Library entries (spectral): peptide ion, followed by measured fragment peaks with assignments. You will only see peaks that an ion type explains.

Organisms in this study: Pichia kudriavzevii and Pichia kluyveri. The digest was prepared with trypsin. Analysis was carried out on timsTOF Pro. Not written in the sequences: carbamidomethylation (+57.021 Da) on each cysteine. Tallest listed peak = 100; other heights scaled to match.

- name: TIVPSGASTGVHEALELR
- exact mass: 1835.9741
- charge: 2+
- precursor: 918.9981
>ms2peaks
762.394[100%] (y15++) / 811.925[20%] (y16++) / 314.208[14%] (b3+) / 867.467[14%] (y7+) / 1523.783[4%] (y15+) / 730.402[4%] (y6+) / 868.456[4%] (y17++) / 288.206[4%] (y2+)
417.243[4%] (y3+) / 626.351[4%] (b7+) / 1124.598[3%] (y10+) / 909.983[3%] (parent-H2O++) / 713.370[3%] (b8+) / 966.553[2%] (y8+) / 1236.604[2%] (b13+) / 1211.636[2%] (y11+)
Probability correct: 99%